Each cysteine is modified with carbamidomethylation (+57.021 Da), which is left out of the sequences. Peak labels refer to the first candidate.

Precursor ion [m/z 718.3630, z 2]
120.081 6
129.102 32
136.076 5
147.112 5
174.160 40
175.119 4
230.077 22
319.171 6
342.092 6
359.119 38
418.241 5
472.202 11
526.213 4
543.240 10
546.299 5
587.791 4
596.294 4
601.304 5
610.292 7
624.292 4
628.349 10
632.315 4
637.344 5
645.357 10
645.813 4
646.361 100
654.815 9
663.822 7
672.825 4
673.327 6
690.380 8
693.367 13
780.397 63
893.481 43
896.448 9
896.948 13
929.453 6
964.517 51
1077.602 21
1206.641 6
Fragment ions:
m/z 175.119: y1
m/z 319.171: y3
m/z 418.241: y4
m/z 546.299: y5
m/z 693.367: y6
m/z 780.397: y7
m/z 893.481: y8
m/z 964.517: y9
m/z 1077.602: y10
m/z 1206.641: y11
m/z 230.077: b2
m/z 359.119: b3
m/z 472.202: b4
m/z 543.240: b5
m/z 342.092: b3-NH3
m/z 526.213: b5-NH3
m/z 120.081: imm. F
First choice: NDELAISFQVGSR - 0.99
Chemical formula: C61H98N18O22 | Theoretical neutral mass: 1434.7103 Da | Precursor error: +0.8 ppm | Share of listed intensity explained: 51% | Backbone bonds with an ion: 10 of 12 | Taxon: Candida albicans | Precursor neutral mass: 1434.711 Da | Residues the ladder does not order: N1-D2, G11-S12

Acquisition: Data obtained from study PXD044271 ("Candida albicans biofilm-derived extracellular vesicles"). The specimen is from Candida albicans. Experimental condition: strain: SC5314; material: biofilm-derived extracellular vesicles; medium: RPMI 1640 with HEPES; time: 48 h biofilm growth. enzyme=trypsin. Instrument used: Q Exactive HF.